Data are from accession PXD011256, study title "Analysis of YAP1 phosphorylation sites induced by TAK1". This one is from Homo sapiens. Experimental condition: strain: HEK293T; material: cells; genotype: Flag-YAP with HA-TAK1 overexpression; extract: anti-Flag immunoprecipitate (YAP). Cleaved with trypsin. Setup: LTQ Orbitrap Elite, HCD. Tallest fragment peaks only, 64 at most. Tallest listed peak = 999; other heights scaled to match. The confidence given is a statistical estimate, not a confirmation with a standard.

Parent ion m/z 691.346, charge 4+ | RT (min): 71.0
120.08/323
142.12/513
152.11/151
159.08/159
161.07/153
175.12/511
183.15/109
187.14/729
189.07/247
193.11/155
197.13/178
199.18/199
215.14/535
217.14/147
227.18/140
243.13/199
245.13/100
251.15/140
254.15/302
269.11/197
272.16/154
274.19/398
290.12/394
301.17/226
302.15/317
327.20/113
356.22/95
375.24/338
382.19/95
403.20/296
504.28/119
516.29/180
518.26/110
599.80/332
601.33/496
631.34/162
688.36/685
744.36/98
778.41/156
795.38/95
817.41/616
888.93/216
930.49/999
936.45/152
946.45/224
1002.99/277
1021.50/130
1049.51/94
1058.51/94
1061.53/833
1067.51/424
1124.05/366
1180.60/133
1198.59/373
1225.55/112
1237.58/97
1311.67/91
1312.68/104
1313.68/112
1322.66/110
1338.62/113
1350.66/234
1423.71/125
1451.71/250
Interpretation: ITGMLLEIDNSELLHMLESPESLR with a sodium ion in place of a proton (+21.982 Da); the site is not settled [probable]
Precursor neutral mass: 2761.355 Da
Annotated peaks:
930.49 y8+
1061.53 y9+
187.14 a2+
688.36 y6+
817.41 y7+
215.14 b2+
175.12 y1+
601.33 y5+
1067.51 y18++
290.12 internal TGM
1198.59 y10+
1124.05 y19++
599.80 y10++
302.15 internal GML
254.15 b3-H2O+
403.20 b4+
1002.99 y17++
1451.71 b13+
189.07 internal GM
301.17 y5++
946.45 y16++
888.93 y15++
199.18 internal LL-CO
243.13 internal LE
269.11 internal HM
516.29 b5+
197.13 b2-H2O+
159.08 internal TG
272.16 b3+
161.07 internal GM-CO
217.14 internal ML-CO
227.18 internal LL
251.15 internal LH
1180.60 y20++
1423.71 a13+
504.28 y4+
1338.62 b12+
1313.68 y11+ 13C2
1312.68 y11+ 13C
245.13 internal ML
356.22 internal LLE
382.19 internal LHM
1058.51 y18-H2O++
1311.67 y11+